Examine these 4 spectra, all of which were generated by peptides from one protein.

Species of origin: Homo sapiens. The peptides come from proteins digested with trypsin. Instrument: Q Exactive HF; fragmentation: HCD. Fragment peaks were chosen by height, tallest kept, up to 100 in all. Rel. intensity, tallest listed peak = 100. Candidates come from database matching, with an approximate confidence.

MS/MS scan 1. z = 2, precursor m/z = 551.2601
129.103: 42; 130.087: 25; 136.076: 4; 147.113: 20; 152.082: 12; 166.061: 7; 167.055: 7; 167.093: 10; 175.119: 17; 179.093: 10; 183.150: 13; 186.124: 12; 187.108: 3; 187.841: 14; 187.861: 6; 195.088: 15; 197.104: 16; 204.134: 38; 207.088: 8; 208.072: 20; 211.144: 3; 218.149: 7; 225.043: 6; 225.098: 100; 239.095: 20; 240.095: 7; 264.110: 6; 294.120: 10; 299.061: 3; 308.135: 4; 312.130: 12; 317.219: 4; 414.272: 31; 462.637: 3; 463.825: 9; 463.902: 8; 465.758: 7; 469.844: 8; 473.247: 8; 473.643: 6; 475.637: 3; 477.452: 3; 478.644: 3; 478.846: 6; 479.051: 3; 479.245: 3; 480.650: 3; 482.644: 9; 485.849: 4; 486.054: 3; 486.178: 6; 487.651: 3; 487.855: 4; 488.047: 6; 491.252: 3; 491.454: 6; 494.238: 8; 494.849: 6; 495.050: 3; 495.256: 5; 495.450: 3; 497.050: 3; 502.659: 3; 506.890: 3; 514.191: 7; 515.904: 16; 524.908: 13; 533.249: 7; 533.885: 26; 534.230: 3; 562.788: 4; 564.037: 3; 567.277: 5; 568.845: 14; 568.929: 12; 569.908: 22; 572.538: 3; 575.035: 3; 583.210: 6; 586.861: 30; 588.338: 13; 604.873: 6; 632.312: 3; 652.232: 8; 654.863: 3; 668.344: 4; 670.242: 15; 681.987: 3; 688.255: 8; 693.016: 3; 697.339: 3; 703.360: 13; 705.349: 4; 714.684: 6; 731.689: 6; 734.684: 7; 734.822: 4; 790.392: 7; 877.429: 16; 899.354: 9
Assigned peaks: 129.10 y1-H2O, 130.09 y1-NH3, 147.11 y1, 186.12 y2-H2O, 187.11 y2-NH3, 197.10 a2, 204.13 y2, 207.09 b2-H2O, 225.10 b2, 294.12 b3-H2O, 312.13 b3, 317.22 y3, 414.27 y4, 514.19 b5, 583.21 b6-H2O, 588.34 y6, 670.24 b7-H2O, 688.26 b7, 703.36 y7, 790.39 y8, 877.43 y9
Peptide: SHSSN[Deamidated]SSPIGK
Certainty: high, 90%

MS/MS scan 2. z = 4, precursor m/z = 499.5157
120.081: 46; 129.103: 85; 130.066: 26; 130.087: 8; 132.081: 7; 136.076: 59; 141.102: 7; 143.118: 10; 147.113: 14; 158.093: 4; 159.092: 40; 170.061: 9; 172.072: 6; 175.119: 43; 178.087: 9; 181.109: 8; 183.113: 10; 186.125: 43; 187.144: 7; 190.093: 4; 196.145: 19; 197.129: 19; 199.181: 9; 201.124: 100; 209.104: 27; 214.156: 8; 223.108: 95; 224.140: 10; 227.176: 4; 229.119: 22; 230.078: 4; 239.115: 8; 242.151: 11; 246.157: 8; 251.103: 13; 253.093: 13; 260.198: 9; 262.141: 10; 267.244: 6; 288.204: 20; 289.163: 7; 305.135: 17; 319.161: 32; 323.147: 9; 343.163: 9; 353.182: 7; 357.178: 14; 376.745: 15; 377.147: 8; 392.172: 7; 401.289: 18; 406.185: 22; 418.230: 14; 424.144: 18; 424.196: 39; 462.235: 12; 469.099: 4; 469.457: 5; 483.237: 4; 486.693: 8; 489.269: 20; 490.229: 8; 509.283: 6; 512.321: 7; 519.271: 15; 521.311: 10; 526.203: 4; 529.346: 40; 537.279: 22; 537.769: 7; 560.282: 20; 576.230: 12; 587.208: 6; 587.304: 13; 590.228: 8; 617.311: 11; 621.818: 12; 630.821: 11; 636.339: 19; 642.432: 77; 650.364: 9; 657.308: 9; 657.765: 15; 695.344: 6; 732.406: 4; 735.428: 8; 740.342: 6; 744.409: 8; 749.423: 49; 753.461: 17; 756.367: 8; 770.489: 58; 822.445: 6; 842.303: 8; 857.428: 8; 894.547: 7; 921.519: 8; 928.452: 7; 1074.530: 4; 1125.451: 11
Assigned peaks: 120.08 imm. F, 181.11 a2, 209.10 b2, 262.14 y2, 305.14 b3-H2O, 319.16 y3, 323.15 b3, 406.19 b4-H2O, 418.23 y4, 424.20 b4, 489.27 y5, 509.28 a5, 519.27 b5-H2O, 537.28 b5, 537.77 y10²⁺, 587.30 b11²⁺, 621.82 b12-H2O²⁺, 630.82 b12²⁺, 650.36 b6, 695.34 b13-H2O²⁺, 822.45 b8, 921.52 b9, 1074.53 y10
Peptide: HANTLITAVHDSFVAVGKD
Certainty: very high, 98%

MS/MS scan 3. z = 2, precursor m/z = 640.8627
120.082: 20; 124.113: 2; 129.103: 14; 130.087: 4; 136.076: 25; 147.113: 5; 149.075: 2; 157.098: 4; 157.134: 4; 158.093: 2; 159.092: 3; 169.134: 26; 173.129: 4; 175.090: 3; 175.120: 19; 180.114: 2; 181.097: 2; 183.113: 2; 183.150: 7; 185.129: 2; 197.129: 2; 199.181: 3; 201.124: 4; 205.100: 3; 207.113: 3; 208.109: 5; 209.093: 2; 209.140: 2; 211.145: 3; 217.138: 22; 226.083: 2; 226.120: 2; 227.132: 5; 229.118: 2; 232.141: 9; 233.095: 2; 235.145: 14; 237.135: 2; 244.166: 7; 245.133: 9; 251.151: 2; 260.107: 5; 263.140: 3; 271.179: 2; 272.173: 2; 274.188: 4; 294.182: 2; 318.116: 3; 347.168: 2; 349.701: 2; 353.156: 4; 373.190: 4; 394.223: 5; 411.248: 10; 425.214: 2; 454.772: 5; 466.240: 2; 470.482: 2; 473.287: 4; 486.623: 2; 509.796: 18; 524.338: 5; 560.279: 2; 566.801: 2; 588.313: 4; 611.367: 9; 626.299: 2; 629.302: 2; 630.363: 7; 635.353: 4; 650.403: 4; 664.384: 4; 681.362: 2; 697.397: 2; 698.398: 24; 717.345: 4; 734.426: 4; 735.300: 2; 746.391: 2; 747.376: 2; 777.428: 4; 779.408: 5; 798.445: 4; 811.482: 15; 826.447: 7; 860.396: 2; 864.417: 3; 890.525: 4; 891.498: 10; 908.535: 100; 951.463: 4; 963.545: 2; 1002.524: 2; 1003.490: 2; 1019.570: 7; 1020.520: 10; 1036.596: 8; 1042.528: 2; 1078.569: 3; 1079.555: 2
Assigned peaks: 158.09 y1-NH3, 173.13 internal-LS-CO, 175.12 y1, 183.11 internal-LS-H2O, 183.15 internal-PL-CO, 201.12 internal-LS, 209.14 internal-HV-CO, 211.15 internal-PL, 217.14 a2, 226.12 internal-QP, 237.14 internal-HV, 245.13 b2, 251.15 internal-IH, 260.11 internal-MQ, 274.19 y2, 349.70 y6²⁺, 373.19 b3, 394.22 y3-NH3, 411.25 y3, 425.21 internal-SSIH, 454.77 y8²⁺, 509.80 y9-H2O²⁺, 524.34 y4, 611.37 y5, 635.35 internal-PLSSIH, 681.36 y6-NH3, 698.40 y6, 811.48 y7, 890.53 y8-H2O, 891.50 y8-NH3, 908.54 y8, 1019.57 y9-NH3, 1036.60 y9
Peptide: LMQPLSSIHVR
Certainty: very high, 99%

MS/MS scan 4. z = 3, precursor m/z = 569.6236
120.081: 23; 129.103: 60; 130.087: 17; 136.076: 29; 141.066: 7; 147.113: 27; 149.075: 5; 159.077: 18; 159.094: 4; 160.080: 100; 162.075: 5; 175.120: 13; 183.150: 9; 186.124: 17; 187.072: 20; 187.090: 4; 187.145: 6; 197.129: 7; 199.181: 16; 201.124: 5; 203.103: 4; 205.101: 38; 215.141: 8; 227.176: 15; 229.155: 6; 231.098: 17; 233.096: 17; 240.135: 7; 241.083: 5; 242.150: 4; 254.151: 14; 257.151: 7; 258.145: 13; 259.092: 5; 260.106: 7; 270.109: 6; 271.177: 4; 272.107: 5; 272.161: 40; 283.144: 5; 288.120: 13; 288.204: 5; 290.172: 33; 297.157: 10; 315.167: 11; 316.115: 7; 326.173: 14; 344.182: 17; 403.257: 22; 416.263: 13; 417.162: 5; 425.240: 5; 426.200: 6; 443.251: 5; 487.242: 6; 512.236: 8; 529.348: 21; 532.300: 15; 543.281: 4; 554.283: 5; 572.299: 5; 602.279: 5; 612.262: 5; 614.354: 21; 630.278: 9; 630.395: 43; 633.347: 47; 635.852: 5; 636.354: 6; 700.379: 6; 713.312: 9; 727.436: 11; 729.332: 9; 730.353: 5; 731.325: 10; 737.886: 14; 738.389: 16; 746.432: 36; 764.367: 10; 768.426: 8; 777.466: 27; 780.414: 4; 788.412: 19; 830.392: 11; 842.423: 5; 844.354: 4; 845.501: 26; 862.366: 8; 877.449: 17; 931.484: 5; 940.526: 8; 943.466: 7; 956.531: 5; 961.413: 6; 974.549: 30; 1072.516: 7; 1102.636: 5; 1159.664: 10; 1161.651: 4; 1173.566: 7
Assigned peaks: 129.10 y1-H2O, 130.09 y1-NH3, 147.11 y1, 205.10 a2, 233.10 b2, 270.11 internal-TGE-H2O, 272.11 b3-H2O, 272.16 y2-H2O, 288.12 internal-TGE, 290.17 y2, 297.16 internal-EGK-H2O, 315.17 internal-EGK, 316.12 internal-GEE, 326.17 internal-ITE-H2O, 344.18 internal-ITE, 403.26 y3, 417.16 internal-TGEE, 443.25 internal-EVIT, 487.24 internal-TEIE[Methyl], 532.30 y4, 633.35 y5, 635.85 y11-H2O²⁺, 636.35 y11-H2O²⁺ iso1, 737.89 y13²⁺, 738.39 y13²⁺ iso1, 746.43 y6, 788.41 y14²⁺, 844.35 b8-H2O, 845.50 y7, 862.37 b8, 956.53 y8-H2O, 974.55 y8, 1102.64 y9, 1159.66 y10
Peptide: MTGEEGKEVITEIE[Methyl]K
Certainty: high, 90%

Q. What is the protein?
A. Telomere-associated protein RIF1 (RIF1, Q5UIP0).